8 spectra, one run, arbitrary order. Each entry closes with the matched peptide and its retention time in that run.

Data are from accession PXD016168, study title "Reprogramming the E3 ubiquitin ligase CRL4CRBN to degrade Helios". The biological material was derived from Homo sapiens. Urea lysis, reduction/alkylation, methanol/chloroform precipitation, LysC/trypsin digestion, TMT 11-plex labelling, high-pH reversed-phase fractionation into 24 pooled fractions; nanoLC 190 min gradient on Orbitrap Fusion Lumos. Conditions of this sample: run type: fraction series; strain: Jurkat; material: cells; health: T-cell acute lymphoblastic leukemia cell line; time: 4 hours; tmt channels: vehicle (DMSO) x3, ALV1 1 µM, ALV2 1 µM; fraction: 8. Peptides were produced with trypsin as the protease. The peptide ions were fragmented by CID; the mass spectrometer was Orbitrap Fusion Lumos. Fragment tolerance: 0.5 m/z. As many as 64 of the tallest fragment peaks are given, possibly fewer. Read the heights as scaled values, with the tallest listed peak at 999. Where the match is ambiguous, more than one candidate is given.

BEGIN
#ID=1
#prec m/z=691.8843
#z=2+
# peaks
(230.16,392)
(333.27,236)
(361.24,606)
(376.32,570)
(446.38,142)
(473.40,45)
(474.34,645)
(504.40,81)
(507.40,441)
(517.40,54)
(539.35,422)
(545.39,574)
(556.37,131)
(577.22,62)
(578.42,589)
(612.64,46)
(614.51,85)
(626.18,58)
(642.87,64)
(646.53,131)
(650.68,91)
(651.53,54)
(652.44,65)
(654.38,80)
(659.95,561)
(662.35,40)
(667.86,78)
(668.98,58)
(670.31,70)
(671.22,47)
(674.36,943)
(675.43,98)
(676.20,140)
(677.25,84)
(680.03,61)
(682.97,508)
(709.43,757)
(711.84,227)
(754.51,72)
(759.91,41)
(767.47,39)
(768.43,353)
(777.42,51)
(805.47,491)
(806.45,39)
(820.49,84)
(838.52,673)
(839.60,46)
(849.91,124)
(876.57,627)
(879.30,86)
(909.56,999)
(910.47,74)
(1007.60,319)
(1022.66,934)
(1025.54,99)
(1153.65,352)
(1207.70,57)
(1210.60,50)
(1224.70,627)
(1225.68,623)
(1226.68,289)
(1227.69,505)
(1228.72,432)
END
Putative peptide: [TMT6plex]-MLAEMAMK[TMT6plex]
Probability: 0.99
Peak assignments:
* 333.27 = a1
* 361.24 = b1
* 376.32 = y1
* 446.38 = a2
* 474.34 = b2
* 507.40 = y2
* 517.40 = a3
* 545.39 = b3
* 578.42 = y3
* 646.53 = a4
* 674.36 = b4
* 675.43 = b4 isotope
* 682.97 = prec-H2O^2+
* 709.43 = y4
* 777.42 = a5
* 805.47 = b5
* 806.45 = b5 isotope
* 820.49 = y5-H2O
* 838.52 = y5
* 839.60 = y5 isotope
* 876.57 = b6
* 909.56 = y6
* 910.47 = y6 isotope
* 1007.60 = b7
* 1022.66 = y7
RT (min): 119.5

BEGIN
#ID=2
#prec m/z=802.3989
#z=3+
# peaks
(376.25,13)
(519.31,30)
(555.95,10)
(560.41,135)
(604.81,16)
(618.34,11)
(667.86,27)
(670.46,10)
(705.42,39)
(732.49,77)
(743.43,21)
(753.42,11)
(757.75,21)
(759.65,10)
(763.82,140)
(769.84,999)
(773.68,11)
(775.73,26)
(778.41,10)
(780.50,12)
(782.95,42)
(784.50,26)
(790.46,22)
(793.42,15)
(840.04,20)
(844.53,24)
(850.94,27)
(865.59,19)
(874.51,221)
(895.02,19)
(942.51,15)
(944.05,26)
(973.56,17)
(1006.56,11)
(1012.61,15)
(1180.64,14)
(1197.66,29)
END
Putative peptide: [TMT6plex]-SSDVSPPLGQHETGGS[Phospho]PSK[TMT6plex]
Probability: 0.98
Peak assignments:
* 519.31 = b3
* 560.41 = y3
* 618.34 = b4
* 667.86 = b11^2+
* 705.42 = b5
* 732.49 = b12^2+
* 743.43 = y6-H3PO4
* 769.84 = prec-H3PO4^3+
* 782.95 = b13^2+
* 840.04 = b15^2+
* 844.53 = y7-H3PO4
* 850.94 = y14^2+
* 874.51 = b16-H3PO4^2+
* 944.05 = y16^2+
* 973.56 = y8-H3PO4
* 1012.61 = b8
* 1197.66 = b10
RT (min): 40.6

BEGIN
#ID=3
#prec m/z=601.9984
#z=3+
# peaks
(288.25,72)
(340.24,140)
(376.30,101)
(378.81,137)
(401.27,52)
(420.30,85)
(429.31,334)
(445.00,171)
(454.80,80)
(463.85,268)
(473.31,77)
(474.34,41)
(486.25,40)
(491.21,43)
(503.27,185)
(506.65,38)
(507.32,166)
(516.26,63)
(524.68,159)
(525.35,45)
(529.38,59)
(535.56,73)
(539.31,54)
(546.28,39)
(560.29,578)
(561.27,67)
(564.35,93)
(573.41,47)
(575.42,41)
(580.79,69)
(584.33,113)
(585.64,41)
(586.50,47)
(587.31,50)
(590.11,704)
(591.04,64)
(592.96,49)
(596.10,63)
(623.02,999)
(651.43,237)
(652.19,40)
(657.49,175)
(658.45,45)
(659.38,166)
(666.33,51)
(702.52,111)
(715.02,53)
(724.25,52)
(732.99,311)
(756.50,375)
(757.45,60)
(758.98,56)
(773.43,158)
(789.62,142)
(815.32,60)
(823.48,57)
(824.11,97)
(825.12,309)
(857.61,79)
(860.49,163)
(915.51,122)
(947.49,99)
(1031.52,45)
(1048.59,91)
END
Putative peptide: [TMT6plex]-ISVAGVTSSNVGYLAH
Probability: 0.99
Peak assignments:
* 340.24 = y3
* 429.31 = b7^2+
* 463.85 = b8-H2O^2+
* 503.27 = y4
* 507.32 = b9-H2O^2+
* 524.68 = y10^2+
* 529.38 = b3
* 560.29 = y5
* 561.27 = y5 isotope
* 564.35 = b10-H2O^2+
* 573.41 = b10^2+
* 623.02 = b11^2+
* 651.43 = b12^2+
* 657.49 = b5
* 658.45 = b5 isotope
* 659.38 = y6
* 732.99 = b13^2+
* 756.50 = b6
* 757.45 = b6 isotope
* 773.43 = y7
* 789.62 = b14^2+
* 825.12 = b15^2+
* 857.61 = b7
* 860.49 = y8
* 947.49 = y9
* 1048.59 = y10
RT (min): 114.3

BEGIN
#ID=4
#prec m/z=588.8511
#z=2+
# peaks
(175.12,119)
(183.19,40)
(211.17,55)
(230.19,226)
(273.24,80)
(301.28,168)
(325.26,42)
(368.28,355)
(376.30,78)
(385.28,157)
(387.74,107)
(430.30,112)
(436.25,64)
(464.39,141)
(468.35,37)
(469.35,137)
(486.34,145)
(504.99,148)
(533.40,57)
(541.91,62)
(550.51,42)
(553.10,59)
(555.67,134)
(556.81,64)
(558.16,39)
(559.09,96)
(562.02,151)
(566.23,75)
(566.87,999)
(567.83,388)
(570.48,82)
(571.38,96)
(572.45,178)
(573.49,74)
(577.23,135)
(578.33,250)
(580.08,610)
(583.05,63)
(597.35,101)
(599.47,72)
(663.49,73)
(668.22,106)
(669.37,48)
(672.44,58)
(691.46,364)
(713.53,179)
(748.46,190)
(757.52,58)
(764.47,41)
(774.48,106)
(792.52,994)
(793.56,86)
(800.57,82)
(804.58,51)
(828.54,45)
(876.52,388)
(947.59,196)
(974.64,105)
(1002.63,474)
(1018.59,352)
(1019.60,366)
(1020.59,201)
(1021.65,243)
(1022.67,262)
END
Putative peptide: [TMT6plex]-AYNITPLR
Probability: 0.99
Peak assignments:
* 175.12 = y1
* 273.24 = a1
* 301.28 = b1
* 368.28 = y3-NH3
* 385.28 = y3
* 436.25 = a2
* 464.39 = b2
* 468.35 = y4-H2O
* 469.35 = y4-NH3
* 486.34 = y4
* 550.51 = a3
* 578.33 = b3
* 580.08 = prec-H2O^2+
* 599.47 = y5
* 663.49 = a4
* 691.46 = b4
* 713.53 = y6
* 764.47 = a5
* 774.48 = b5-H2O
* 792.52 = b5
* 793.56 = b5 isotope
* 876.52 = y7
* 974.64 = a7
* 1002.63 = b7
RT (min): 64.8

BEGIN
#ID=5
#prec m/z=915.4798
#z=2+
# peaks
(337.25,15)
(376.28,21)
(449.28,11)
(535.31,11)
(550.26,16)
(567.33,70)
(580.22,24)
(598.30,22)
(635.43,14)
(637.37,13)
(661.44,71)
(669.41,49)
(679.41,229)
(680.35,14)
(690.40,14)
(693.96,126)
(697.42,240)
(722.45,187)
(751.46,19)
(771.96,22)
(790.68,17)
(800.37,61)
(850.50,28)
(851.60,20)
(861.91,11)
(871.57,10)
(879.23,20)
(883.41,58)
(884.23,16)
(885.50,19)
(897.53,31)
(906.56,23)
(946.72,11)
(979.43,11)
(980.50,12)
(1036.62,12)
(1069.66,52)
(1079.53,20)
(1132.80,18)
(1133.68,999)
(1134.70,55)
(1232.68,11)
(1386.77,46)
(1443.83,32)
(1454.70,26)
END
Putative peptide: TEGVGPGVPGEVEM[Oxidation]VK[TMT6plex]
Probability: 0.99
Peak assignments:
* 376.28 = y1
* 567.33 = y8^2+
* 580.22 = b7-H2O
* 598.30 = b7
* 669.41 = a8
* 679.41 = b8-H2O
* 693.96 = y11^2+
* 697.42 = b8
* 722.45 = y12^2+
* 751.46 = y4
* 771.96 = y13^2+
* 800.37 = y14^2+
* 850.50 = y5
* 906.56 = prec-H2O^2+
* 980.50 = b11
* 1036.62 = y7
* 1079.53 = b12
* 1133.68 = y8
* 1134.70 = y8 isotope
* 1386.77 = y11
* 1443.83 = y12
* 1454.70 = b15
RT (min): 67.3

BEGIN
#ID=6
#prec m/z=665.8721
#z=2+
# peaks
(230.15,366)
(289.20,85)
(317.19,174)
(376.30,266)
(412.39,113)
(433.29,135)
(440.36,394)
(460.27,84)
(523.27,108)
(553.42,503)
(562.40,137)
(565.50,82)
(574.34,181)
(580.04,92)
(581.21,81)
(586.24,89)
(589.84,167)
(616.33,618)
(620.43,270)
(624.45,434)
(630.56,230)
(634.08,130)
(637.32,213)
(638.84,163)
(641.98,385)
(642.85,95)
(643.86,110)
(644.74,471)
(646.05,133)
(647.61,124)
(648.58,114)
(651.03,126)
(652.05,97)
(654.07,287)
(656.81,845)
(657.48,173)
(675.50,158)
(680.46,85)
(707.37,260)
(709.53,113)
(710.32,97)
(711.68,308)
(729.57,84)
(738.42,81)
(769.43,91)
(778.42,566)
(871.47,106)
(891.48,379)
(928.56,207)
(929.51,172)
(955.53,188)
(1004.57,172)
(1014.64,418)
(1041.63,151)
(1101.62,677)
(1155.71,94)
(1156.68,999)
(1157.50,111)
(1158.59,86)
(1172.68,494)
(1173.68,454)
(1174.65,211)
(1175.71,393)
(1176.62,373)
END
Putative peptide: [TMT6plex]-PLLASC[Carbamidomethyl]GLDR
Probability: 0.99
Peak assignments:
* 412.39 = a2
* 440.36 = b2
* 460.27 = y4
* 553.42 = b3
* 620.43 = y5
* 624.45 = b4
* 656.81 = prec-H2O^2+
* 707.37 = y6
* 778.42 = y7
* 871.47 = b6
* 891.48 = y8
* 928.56 = b7
* 1004.57 = y9
* 1041.63 = b8
* 1156.68 = b9
* 1157.50 = b9 isotope
RT (min): 76.8

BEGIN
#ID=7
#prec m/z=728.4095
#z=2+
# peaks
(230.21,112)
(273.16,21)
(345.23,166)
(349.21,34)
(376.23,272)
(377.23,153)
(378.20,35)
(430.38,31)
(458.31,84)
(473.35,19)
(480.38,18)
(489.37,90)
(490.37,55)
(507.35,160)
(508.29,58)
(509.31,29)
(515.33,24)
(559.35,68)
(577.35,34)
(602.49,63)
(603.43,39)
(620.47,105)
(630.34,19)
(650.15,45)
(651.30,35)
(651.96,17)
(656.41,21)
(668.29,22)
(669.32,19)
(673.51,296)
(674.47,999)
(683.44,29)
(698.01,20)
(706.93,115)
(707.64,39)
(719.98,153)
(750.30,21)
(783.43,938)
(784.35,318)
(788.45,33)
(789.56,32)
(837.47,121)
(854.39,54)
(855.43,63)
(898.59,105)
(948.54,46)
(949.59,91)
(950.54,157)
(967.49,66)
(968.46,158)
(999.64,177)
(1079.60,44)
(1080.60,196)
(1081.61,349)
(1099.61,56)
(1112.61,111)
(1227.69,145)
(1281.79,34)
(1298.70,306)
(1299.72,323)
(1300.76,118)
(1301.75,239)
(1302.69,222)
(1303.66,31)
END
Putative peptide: [TMT6plex]-FMC[Carbamidomethyl]DALIK[TMT6plex]
Probability: 0.99
Peak assignments:
* 349.21 = a1
* 376.23 = y1
* 377.23 = b1
* 378.20 = b1 isotope
* 480.38 = a2
* 489.37 = y2
* 508.29 = b2
* 602.49 = y3
* 656.41 = y4-NH3
* 668.29 = b3
* 673.51 = y4
* 783.43 = b4
* 784.35 = b4 isotope
* 788.45 = y5
* 854.39 = b5
* 948.54 = y6
* 949.59 = b6-H2O
* 967.49 = b6
* 1079.60 = y7
* 1080.60 = b7
RT (min): 138.0

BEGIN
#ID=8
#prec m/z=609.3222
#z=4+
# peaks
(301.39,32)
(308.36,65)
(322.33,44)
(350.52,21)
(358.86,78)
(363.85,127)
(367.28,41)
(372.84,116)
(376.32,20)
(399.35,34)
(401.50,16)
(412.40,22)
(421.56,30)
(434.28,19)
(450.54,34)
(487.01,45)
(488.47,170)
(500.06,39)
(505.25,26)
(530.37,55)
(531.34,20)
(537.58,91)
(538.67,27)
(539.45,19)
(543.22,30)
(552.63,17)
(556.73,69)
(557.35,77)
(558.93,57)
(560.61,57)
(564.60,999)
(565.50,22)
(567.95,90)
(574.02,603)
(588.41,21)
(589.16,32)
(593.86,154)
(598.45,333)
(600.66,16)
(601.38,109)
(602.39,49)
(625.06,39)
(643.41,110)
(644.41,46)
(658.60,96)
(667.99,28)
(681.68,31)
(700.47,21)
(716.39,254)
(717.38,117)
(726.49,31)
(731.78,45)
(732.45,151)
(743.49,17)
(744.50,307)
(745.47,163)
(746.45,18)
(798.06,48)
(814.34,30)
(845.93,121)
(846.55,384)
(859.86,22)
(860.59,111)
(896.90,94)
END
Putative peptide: [TMT6plex]-HYITPMM[Oxidation]ELK[TMT6plex]PNAGSDR
Probability: 0.90
Lower-ranked matches: [TMT6plex]-HYITPM[Oxidation]MELK[TMT6plex]PNAGSDR [0.10]
Positional isomers that this scan does not fully resolve.
Peak assignments under the best match:
* 367.28 = b1
* 372.84 = b4^2+
* 488.47 = y11^3+
* 505.25 = y5
* 530.37 = b2
* 531.34 = b2 isotope
* 537.58 = y8^2+
* 564.60 = y13^3+
* 574.02 = b10^3+
* 593.86 = y9^2+
* 598.45 = y14^3+
* 601.38 = y6-H2O
* 643.41 = b3
* 644.41 = b3 isotope
* 658.60 = y10^2+
* 716.39 = y7
* 717.38 = y7 isotope
* 726.49 = b4-H2O
* 744.50 = b4
* 745.47 = b4 isotope
* 845.93 = y13^2+
* 896.90 = y14^2+
RT (min): 66.9